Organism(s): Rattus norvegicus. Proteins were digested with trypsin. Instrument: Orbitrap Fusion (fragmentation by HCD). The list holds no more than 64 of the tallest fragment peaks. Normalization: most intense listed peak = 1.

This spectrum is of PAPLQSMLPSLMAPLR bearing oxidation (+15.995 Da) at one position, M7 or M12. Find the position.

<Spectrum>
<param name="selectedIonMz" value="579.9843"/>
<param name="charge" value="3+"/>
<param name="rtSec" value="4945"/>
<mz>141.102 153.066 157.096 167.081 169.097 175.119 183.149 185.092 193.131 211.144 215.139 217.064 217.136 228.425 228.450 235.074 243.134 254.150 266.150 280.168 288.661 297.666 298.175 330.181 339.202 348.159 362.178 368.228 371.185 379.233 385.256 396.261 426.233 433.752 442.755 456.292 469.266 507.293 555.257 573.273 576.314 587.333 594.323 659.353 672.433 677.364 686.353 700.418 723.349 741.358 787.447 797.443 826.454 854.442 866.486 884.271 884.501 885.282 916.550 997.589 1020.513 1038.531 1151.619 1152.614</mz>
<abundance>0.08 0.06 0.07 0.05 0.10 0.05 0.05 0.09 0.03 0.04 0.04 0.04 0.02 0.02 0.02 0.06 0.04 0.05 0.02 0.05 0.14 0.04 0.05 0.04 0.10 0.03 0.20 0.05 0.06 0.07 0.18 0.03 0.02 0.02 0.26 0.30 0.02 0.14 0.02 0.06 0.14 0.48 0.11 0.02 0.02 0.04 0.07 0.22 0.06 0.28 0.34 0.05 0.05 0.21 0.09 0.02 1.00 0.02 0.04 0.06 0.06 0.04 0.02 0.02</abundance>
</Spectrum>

Site = M7; peptide = PAPLQSM(+15.99)LPSLMAPLR. y(5) at 587.333, y(7) at 787.447 and y(8) at 884.501 can be explained by M7 but not by M12.

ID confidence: 0.99
Labelled peaks:
  141.102 a(2)
  157.096 int(PS-CO)
  167.081 int(PS-H2O)
  169.097 b(2)
  175.119 y(1)
  183.149 int(PL-CO)
  185.092 int(PS)
  193.131 y(3)^2+
  211.144 int(PL)
  217.064 int(SM(+15.99)-H2O)
  235.074 int(SM(+15.99))
  266.150 b(3)
  280.168 int(LPS-H2O)
  298.175 int(LPS)
  339.202 int(PLQ)
  348.159 int(SM(+15.99)L)
  368.228 y(3)-NH3
  379.233 b(4)
  385.256 y(3)
  426.233 int(PLQS)
  433.752 y(8)-H2O^2+
  442.755 y(8)^2+
  456.292 y(4)
  507.293 b(5)
  573.273 int(PLQSM(+15.99))
  576.314 b(6)-H2O
  587.333 y(5)
  594.323 b(6)
  677.364 b(7)-CH4SO
  686.353 int(PLQSM(+15.99)L)
  700.418 y(6)
  723.349 b(7)-H2O
  741.358 b(7)
  787.447 y(7)
  826.454 a(8)
  854.442 b(8)
  866.486 y(8)-H2O
  884.501 y(8)
  997.589 y(9)
  1020.513 b(10)-H2O
  1038.531 b(10)
  1151.619 b(11)
  1152.614 b(11) 13C